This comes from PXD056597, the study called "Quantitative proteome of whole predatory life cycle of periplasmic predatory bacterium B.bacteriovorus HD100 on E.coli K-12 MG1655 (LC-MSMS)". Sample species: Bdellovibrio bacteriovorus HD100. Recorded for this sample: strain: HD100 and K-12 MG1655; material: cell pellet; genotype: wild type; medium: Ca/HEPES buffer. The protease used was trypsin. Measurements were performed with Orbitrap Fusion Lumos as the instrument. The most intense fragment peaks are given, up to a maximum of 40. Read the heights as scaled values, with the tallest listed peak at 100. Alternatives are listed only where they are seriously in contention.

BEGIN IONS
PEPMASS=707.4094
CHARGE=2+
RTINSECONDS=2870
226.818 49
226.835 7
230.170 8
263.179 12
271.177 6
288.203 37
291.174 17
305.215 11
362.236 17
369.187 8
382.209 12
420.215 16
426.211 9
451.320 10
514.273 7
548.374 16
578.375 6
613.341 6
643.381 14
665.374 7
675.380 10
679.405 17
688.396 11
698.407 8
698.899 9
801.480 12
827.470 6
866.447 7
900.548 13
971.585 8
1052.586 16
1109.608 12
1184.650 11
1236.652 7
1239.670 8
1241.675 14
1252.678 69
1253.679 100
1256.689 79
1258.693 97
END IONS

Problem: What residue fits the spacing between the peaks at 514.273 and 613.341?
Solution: The gap comes to 99.068. The residue that fits is valine (V), residue mass 99.068.

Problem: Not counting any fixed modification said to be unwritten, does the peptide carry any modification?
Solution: Yes. Modification list: a TMTpro tag on the N-terminus.

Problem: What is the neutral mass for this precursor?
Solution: By the relation M = (m/z − 1.00728) × 2, M is 1412.804 Da.

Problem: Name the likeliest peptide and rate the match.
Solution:
  (+304.21)-GPQTLVAGPNR 99%

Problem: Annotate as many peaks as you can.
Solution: 514.27: y5+, 613.34: y6+, 827.47: y8+, 1052.59: y10+, 362.24: b1+, 688.40: b4+, 801.48: b5+, 900.55: b6+, 971.59: b7+, 369.19: y3-NH3+, 426.21: y4-NH3+, 698.41: p-H2O++, 698.90: p-NH3++, 305.22: intact tag

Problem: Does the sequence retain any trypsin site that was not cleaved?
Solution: It has none.